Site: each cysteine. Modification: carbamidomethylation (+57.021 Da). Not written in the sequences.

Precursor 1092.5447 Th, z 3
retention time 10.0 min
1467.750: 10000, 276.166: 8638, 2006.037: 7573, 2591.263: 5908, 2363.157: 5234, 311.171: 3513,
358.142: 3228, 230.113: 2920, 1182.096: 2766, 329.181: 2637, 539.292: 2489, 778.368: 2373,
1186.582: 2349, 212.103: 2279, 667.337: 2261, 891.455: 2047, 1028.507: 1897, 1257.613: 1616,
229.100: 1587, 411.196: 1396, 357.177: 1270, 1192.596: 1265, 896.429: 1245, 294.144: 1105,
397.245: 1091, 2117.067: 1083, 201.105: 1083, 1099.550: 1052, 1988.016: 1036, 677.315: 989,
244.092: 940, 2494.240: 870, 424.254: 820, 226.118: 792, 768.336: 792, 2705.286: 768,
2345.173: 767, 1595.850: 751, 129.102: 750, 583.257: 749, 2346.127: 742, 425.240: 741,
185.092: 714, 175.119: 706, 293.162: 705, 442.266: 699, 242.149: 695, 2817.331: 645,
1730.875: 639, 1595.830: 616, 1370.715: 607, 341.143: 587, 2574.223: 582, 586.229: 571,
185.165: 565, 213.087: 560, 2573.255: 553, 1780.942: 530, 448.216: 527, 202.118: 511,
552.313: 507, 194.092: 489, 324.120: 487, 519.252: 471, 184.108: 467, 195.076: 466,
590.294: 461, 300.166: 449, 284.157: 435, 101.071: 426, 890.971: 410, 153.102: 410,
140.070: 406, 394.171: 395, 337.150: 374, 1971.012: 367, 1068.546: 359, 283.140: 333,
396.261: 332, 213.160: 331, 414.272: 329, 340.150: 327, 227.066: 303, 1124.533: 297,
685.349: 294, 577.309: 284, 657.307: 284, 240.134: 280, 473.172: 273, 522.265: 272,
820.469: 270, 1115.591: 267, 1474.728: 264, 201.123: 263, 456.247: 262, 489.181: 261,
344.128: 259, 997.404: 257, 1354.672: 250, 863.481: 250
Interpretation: QTVIQDPMPMEPQGQKPLASAHLTSAAGDTR
Posterior probability: 99%
Also possible: -
Modified residues: none; Theoretical neutral mass: 3274.6074 Da; Error: +1.5 ppm; Share of listed intensity explained: 85%; Bond coverage: 23 of 30; Neutral mass: 3274.612 Da
Fragment assignments:
101.071	a1
175.119	y1
185.165	int. VI-CO
201.105	int. PM-CO
201.123	int. TV
202.118	a2
212.103	b2-H2O
213.087	b2-NH3
213.160	int. VI
226.118	int. PQ
229.100	int. PM
230.113	b2
242.149	int. IQ
244.092	int. QD
276.166	y2
283.140	int. PQG
311.171	b3-H2O
329.181	b3
341.143	int. QDP
344.128	int. DPM
357.177	int. IQD
358.142	int. PME
411.196	int. PQGQ
414.272	a4
424.254	b4-H2O
425.240	b4-NH3
442.266	b4
448.216	y4
456.247	int. VIQD
489.181	int. MPME
519.252	y5
539.292	int. PQGQK
552.313	b5-H2O
577.309	int. PLASAH
583.257	int. PMEPQ
590.294	y6
667.337	b6-H2O
677.315	y7
685.349	b6
778.368	y8
890.971	y18++
891.455	y9
896.429	b8-NH3
1028.507	y10
1099.550	y11
1182.096	y23++
1186.582	y12
1257.613	y13
1370.715	y14
1467.750	y15
1595.850	y16
1780.942	y18
1988.016	y20-H2O
2006.037	y20
2117.067	y21-H2O
2345.173	y23-H2O
2346.127	y23-NH3
2363.157	y23
2494.240	y24
2573.255	y25-H2O
2574.223	y25-NH3
2591.263	y25
2817.331	y27-NH3

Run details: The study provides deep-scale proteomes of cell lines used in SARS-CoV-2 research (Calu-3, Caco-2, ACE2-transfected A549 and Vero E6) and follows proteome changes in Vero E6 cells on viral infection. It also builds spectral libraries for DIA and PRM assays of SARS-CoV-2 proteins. Digestion was done with trypsin. Tandem mass spectra were obtained on Orbitrap Fusion Lumos.